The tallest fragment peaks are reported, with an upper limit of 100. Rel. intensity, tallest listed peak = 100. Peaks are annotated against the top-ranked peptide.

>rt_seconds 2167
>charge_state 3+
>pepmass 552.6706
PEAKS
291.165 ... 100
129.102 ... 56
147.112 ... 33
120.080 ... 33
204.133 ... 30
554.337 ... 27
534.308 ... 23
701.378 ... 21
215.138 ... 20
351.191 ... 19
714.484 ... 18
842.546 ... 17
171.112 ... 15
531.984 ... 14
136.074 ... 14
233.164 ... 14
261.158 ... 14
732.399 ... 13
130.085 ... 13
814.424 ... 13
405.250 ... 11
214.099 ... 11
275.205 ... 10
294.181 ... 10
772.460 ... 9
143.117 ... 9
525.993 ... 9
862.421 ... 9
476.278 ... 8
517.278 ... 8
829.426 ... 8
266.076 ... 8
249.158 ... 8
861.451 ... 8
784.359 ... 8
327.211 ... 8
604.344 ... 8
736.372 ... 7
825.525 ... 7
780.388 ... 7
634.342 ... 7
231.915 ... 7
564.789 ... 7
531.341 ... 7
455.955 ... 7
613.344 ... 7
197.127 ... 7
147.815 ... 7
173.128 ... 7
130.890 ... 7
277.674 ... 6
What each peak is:
- 129.10: y1-H2O
- 147.11: y1
- 554.34: b5
- 701.38: b6
- 351.19: b6++
- 714.48: y6
- 842.55: y7
- 130.09: y1-NH3
- 275.21: y2
- 327.21: b3
- 825.53: y7-NH3
- 277.67: b5++
Possible identities:
- RAVINM(ox)LQVNILKK (prob. 99%)
Theoretical neutral mass: 1654.9916 Da; Matched intensity: 31%; Backbone bonds with an ion: 7 of 13; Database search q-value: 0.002; Protein: Vitellogenin-6 (vit-6, P18948); Residues: 150-163; Taxon: Caenorhabditis elegans; Observed mass: 1654.990 Da; Residues whose order the peaks leave open: R1-V3, I4-N5, V9-L12

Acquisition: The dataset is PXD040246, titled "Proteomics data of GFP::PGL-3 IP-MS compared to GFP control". This one is from Caenorhabditis elegans. Recorded for this sample: material: embryos; treatment: heat stress (26 °C); extract: GFP-Trap immunoprecipitation. Digest: trypsin. Which instrument and fragmentation? Orbitrap Exploris 480 and HCD.